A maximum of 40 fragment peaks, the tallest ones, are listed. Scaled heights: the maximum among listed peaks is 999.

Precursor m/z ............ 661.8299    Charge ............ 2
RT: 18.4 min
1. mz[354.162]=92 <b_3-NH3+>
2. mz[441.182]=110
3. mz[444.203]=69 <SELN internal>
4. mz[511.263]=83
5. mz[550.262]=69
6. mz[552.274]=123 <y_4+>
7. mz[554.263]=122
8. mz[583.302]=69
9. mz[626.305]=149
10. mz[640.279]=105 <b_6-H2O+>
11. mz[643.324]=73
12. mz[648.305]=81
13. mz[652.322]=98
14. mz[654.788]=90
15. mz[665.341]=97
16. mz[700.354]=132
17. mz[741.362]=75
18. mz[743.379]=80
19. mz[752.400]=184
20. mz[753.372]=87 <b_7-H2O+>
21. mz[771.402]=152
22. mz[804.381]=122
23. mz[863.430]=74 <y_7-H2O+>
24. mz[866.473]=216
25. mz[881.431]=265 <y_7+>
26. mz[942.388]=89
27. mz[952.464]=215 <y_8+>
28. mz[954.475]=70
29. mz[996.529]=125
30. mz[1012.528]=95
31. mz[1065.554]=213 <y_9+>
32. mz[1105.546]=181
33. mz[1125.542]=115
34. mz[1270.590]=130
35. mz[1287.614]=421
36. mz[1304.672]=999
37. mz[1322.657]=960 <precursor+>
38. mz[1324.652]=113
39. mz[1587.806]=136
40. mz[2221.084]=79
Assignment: QELASELNKQY (secure)
Elemental formula: C57H91N15O21; Monoisotopic mass: 1321.6514 Da; Error: -4.6 ppm; Share of listed intensity explained: 33%; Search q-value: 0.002; Source protein: Chromodomain-helicase-DNA-binding protein 2 (CHD2, O14647); Position in protein: 367-377; Precursor neutral mass: 1321.645 Da; Order not shown by the fragments: Q1-E2, S5-L7, N8-Y11

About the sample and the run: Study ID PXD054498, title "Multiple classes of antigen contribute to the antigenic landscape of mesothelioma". Sample species: Homo sapiens. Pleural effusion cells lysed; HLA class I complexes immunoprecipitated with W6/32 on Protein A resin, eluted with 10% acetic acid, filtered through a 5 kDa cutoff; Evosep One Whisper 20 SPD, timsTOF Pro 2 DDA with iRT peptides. Sample conditions: material: pleural effusion cells; clinical group: epithelioid malignant pleural mesothelioma; extract: HLA class I peptides (W6/32 immunoprecipitation). Proteolytic digestion was not part of the sample preparation. The measurements were made on Bruker Daltonics timsTOF series.